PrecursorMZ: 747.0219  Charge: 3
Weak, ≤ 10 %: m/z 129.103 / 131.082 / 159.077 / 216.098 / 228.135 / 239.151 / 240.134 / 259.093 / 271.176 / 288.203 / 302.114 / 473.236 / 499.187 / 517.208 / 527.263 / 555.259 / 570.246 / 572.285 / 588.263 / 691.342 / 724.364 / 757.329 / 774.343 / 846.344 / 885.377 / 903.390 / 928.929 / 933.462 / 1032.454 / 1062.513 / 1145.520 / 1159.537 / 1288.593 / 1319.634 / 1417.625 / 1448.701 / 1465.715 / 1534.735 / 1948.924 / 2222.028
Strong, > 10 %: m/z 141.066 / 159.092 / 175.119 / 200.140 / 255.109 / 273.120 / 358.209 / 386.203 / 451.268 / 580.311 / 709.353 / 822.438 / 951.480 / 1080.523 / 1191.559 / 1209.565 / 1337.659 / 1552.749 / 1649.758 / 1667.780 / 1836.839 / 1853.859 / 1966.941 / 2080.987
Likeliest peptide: GTNLWDSQKEEEIEEYLR
Conf.: 99%
Lower-ranked matches: none in contention
PTMs: none; Chemical formula: C97H147N25O36; Mass error: -0.1 ppm; Neutral mass: 2238.044 Da; Residues whose order the peaks leave open: G1-T2
Fragment ions:
m/z 131.082: a(2)
m/z 141.066: b(2)-18
m/z 159.077: b(2)
m/z 159.092: imm. W
m/z 175.119: y(1)
m/z 200.140: int(NL-28)
m/z 216.098: int(TN)
m/z 228.135: int(NL)
m/z 255.109: b(3)-18
m/z 259.093: int(EE)
m/z 271.176: y(2)-17
m/z 273.120: b(3)
m/z 288.203: y(2)
m/z 302.114: int(WD)
m/z 358.209: a(4)
m/z 386.203: b(4)
m/z 451.268: y(3)
m/z 473.236: int(SQKE)
m/z 517.208: int(WDSQ)
m/z 555.259: b(5)-17
m/z 572.285: b(5)
m/z 580.311: y(4)
m/z 691.342: y(5)-18
m/z 709.353: y(5)
m/z 724.364: y(11)-18^2
m/z 774.343: b(7)
m/z 822.438: y(6)
m/z 885.377: b(8)-17
m/z 933.462: y(7)-18
m/z 951.480: y(7)
m/z 1062.513: y(8)-18
m/z 1080.523: y(8)
m/z 1159.537: b(10)
m/z 1191.559: y(9)-18
m/z 1209.565: y(9)
m/z 1288.593: b(11)
m/z 1337.659: y(10)
m/z 1417.625: b(12)
m/z 1448.701: y(11)-17
m/z 1465.715: y(11)
m/z 1534.735: y(12)-18
m/z 1552.749: y(12)
m/z 1649.758: y(13)-18
m/z 1667.780: y(13)
m/z 1836.839: y(14)-17
m/z 1853.859: y(14)
m/z 1948.924: y(15)-18
m/z 1966.941: y(15)
m/z 2080.987: y(16)

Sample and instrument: Species listed for the study: Spodoptera frugiperda and Trichoplusia ni. Sample details: strain: High Five; material: cells; extract: tryptic peptides, high pH reversed-phase prefractionated; method: MaxQuant Andromeda peak list, HCD FTMS. The proteins were cleaved with trypsin. Note that fragments of known charge are reported as if singly charged.